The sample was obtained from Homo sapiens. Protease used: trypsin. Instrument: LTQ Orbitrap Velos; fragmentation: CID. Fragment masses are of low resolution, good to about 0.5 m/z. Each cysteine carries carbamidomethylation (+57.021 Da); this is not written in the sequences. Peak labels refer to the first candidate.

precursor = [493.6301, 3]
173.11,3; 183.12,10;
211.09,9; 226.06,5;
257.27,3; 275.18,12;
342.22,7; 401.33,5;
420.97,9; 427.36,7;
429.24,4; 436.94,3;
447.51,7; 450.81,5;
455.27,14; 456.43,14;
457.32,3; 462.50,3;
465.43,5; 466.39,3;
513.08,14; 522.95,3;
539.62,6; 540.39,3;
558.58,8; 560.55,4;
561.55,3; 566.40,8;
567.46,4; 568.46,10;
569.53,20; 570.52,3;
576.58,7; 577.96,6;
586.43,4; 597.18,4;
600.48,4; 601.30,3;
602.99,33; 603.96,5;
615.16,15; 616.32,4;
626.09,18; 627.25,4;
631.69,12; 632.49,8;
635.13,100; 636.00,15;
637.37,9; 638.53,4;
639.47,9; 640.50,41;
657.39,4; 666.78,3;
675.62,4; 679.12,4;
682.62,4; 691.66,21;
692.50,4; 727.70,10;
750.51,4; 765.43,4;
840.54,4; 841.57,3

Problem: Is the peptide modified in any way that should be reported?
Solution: Nope.

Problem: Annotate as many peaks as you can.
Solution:
y2 +KK 275.18
y5 +PQD 615.16
y7 +PK 840.54
y7^2+ 420.97
y8^2+ +A 456.43
y9^2+ +I 513.08
y10^2+ +L 569.53
y11^2+ +M 635.13
y12^2+ +L 691.66
b2 +PL 211.09
b3 +M 342.22
b4 +L 455.27
b5 +I 568.46
b6 +A 639.47
b11^2+ 602.99
y11-H2O^2+ 626.09
a2 183.12
y5 M+1 616.32
y7 M+1 841.57

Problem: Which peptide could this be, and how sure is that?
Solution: PLMLIAPKPQDKK
Reliability: 99%
Alternatives: none

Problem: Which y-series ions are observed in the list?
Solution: y2, y5, y7, y8, y9, y10, y11 and y12.

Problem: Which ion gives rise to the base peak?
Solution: mz=635.13; ion=y11^2+; description=the last 11 residues (MLIAPKPQDKK), charge 2+

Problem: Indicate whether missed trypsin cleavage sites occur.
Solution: Missed cleavage count: 1; located after K12.

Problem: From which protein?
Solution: Activity-dependent neuroprotector homeobox protein (ADNP, Q9H2P0), residues 267 to 279.